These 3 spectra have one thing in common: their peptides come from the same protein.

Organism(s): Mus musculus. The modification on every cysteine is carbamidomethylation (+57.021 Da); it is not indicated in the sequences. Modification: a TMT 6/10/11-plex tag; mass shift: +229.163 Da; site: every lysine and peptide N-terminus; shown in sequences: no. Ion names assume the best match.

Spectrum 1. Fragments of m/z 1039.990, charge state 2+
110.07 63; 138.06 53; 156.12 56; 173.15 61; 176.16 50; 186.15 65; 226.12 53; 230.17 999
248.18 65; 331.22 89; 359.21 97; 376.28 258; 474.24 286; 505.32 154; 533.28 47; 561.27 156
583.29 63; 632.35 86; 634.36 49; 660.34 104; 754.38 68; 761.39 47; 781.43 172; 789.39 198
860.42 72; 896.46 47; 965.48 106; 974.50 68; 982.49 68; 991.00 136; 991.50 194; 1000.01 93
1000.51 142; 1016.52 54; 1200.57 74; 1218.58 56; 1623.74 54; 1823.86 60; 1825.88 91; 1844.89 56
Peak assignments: 376.28 -> y1 +K, 505.32 -> y2 +E, 634.36 -> y3 +E, 781.43 -> y4 +F, 896.46 -> y5 +D, 359.21 -> b1 +E, 474.24 -> b2 +D, 561.27 -> b3 +S, 660.34 -> b4 +V, 789.39 -> b5 +E, 860.42 -> b6 +A, 1016.52 -> b7 +R, 965.48 -> y6-H3PO4, 754.38 -> y11-H3PO4^2+, 1200.57 -> b9-H3PO4, 331.22 -> a1, 533.28 -> a3, 632.35 -> a4, 761.39 -> a5, 991.00 -> parent-H3PO4^2+, 230.17 -> intact tag, 991.50 -> parent-H3PO4^2+ isotope
Assignment: EDSVEARS(+79.97)DFEEK
Estimated confidence: 0.99
Close rivals: none close

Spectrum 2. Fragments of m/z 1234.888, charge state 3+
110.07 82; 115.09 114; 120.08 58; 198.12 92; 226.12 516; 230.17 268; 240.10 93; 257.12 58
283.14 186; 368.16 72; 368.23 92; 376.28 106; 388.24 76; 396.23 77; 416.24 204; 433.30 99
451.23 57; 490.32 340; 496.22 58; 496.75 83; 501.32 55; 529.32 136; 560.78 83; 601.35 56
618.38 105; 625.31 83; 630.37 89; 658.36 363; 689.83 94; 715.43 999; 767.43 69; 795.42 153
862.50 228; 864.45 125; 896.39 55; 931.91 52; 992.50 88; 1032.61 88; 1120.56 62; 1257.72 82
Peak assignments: 376.28 -> y1 +K, 433.30 -> y2 +G, 490.32 -> y3 +G, 618.38 -> y4 +Q, 715.43 -> y5 +P, 862.50 -> y6 +F, 1032.61 -> y8 +GL, 1257.72 -> y10 +PQ, 416.24 -> b2 +GE, 529.32 -> b3 +L, 658.36 -> b4 +E, 795.42 -> b5 +H, 601.35 -> y4-NH3, 864.45 -> b6-H3PO4, 992.50 -> b7-H3PO4, 496.75 -> b7-H3PO4^2+, 1120.56 -> b8-H3PO4, 560.78 -> b8-H3PO4^2+, 625.31 -> b9-H3PO4^2+, 689.83 -> b10-H3PO4^2+, 388.24 -> a2, 501.32 -> a3, 630.37 -> a4, 767.43 -> a5, 198.12 -> internal-PQ-CO, 226.12 -> internal-PQ, 257.12 -> internal-QQ, 283.14 -> internal-PQG, 396.23 -> internal-PQGL, 110.07 -> immonium H, 120.08 -> immonium F, 230.17 -> intact tag
Assignment: GELEHS(+79.97)QQEEDGEEAMVGT(+79.97)PQGLFPQGGK
Estimated confidence: 0.99
Close rivals: none close

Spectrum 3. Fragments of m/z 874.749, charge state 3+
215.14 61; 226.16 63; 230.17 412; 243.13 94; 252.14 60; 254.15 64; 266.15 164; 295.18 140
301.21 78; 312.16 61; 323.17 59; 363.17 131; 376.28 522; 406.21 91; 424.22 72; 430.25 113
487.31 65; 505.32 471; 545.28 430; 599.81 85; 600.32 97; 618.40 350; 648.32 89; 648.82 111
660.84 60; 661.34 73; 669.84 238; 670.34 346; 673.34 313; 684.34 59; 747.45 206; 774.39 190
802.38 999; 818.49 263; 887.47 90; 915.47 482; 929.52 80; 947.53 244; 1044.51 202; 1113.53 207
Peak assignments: 376.28 -> y1 +K, 505.32 -> y2 +E, 618.40 -> y3 +L, 747.45 -> y4 +E, 818.49 -> y5 +A, 947.53 -> y6 +E, 301.21 -> b1 +A, 430.25 -> b2 +E, 545.28 -> b3 +D, 673.34 -> b4 +Q, 802.38 -> b5 +E, 915.47 -> b6 +L, 1044.51 -> b7 +E, 487.31 -> y2-H2O, 929.52 -> y6-H2O, 1113.53 -> b8-H3PO4, 774.39 -> a5, 887.47 -> a6, 215.14 -> internal-EL-CO, 243.13 -> internal-EL, 230.17 -> intact tag
Assignment: AEDQELES(+79.97)LS(+79.97)AIEAELEK
Estimated confidence: 0.99
Close rivals: none close

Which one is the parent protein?
Chromogranin-A (Chga, P26339).

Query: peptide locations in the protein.
GELEHSQQEEDGEEAMVGTPQGLFPQGGK (303-331), EDSVEARSDFEEK (412-424), AEDQELESLSAIEAELEK (435-452).

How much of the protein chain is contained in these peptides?
A total of 60 of 463 residues (13%).